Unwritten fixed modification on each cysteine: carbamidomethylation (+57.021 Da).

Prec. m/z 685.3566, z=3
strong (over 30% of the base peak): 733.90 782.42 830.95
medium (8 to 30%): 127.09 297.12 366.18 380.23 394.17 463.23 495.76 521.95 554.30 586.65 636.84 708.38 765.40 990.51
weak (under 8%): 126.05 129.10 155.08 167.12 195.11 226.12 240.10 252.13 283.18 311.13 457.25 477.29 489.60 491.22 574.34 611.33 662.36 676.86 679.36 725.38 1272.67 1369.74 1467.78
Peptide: (-17.03)-QQGPPPPPPGKPQGPPPQGGR (0.99)
PTMs: cyclisation to pyroglutamate on the N-terminus
Theoretical neutral mass: 2053.0494 Da
Mass error: -0.7 ppm
Bonds covered: 11 of 20
Source protein: Salivary acidic proline-rich phosphoprotein 1/2 (PRH1, P02810)
Position in protein: 135-155
Protein's organism: Homo sapiens
Precursor neutral mass: 2053.048 Da
Order taken from the database: Q1-Q2, P9-K11, P12-Q13, P16-R21
Peak assignments: 127.09 [int(GP-CO)] | 155.08 [int(GP)] | 167.12 [int(PP-CO)] | 195.11 [int(PP)] | 226.12 [int(PQ)] | 240.10 [b2] | 252.13 [int(GPP)] | 283.18 [int(PGK)] | 297.12 [b3] | 366.18 [a4] | 380.23 [int(PPGK)] | 394.17 [b4] | 463.23 [a5] | 491.22 [b5] | 495.76 [y10^2+] | 586.65 [y18^3+] | 611.33 [y6] | 636.84 [y13^2+] | 676.86 [y14-NH3^2+] | 708.38 [y7] | 725.38 [y15-NH3^2+] | 733.90 [y15^2+] | 765.40 [y8] | 782.42 [y16^2+] | 830.95 [y17^2+] | 990.51 [y10] | 1272.67 [y13] | 1369.74 [y14]

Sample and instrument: The sample comes from Homo sapiens. Ions fragmented via HCD.